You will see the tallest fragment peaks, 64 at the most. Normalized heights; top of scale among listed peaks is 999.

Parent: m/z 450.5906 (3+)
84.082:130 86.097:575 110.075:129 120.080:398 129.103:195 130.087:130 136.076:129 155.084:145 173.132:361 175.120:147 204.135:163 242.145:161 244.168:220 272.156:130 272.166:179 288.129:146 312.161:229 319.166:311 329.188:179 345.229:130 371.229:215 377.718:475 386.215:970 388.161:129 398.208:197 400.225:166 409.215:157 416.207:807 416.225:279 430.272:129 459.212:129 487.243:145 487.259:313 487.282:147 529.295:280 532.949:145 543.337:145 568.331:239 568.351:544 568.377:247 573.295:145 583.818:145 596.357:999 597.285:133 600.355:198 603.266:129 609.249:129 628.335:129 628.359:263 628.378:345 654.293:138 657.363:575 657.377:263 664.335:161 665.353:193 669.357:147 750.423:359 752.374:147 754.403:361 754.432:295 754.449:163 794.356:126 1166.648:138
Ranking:
* RASAPLPGLSAPGR (prob. 0.99)
Formula: C58H100N20O17 | Precursor error: -5.6 ppm | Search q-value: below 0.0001 | Protein match: Heat shock protein beta-6 (HSPB6, O14558) | Location: 14-27 | Residues whose order the peaks leave open: R1-A4, P5-L6, P12-G13
Interpreted peaks:
84.082 130 unassigned
86.097 575 immonium L/I
110.075 129 unassigned
120.080 398 unassigned
129.103 195 unassigned
130.087 130 unassigned
136.076 129 unassigned
155.084 145 unassigned
173.132 361 unassigned
175.120 147 y(1)+
204.135 163 unassigned
242.145 161 unassigned
244.168 220 unassigned
272.156 130 unassigned
272.166 179 unassigned
288.129 146 unassigned
312.161 229 y(3)-NH3+
319.166 311 unassigned
329.188 179 y(3)+
345.229 130 unassigned
371.229 215 unassigned
377.718 475 y(8)++
386.215 970 b(4)+
388.161 129 unassigned
398.208 197 unassigned
400.225 166 y(4)+
409.215 157 unassigned
416.207 807 unassigned
416.225 279 unassigned
430.272 129 unassigned
459.212 129 unassigned
487.243 145 unassigned
487.259 313 y(5)+
487.282 147 unassigned
529.295 280 unassigned
532.949 145 unassigned
543.337 145 unassigned
568.331 239 unassigned
568.351 544 unassigned
568.377 247 unassigned
573.295 145 unassigned
583.818 145 unassigned
596.357 999 b(6)+
597.285 133 unassigned
600.355 198 y(6)+
603.266 129 unassigned
609.249 129 unassigned
628.335 129 unassigned
628.359 263 unassigned
628.378 345 unassigned
654.293 138 unassigned
657.363 575 y(7)+
657.377 263 unassigned
664.335 161 unassigned
665.353 193 unassigned
669.357 147 unassigned
750.423 359 b(8)+
752.374 147 unassigned
754.403 361 unassigned
754.432 295 y(8)+
754.449 163 unassigned
794.356 126 unassigned
1166.648 138 unassigned

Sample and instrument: Sample species: Homo sapiens. The peptides result from digestion with trypsin. The instrument in this experiment was TripleTOF 5600.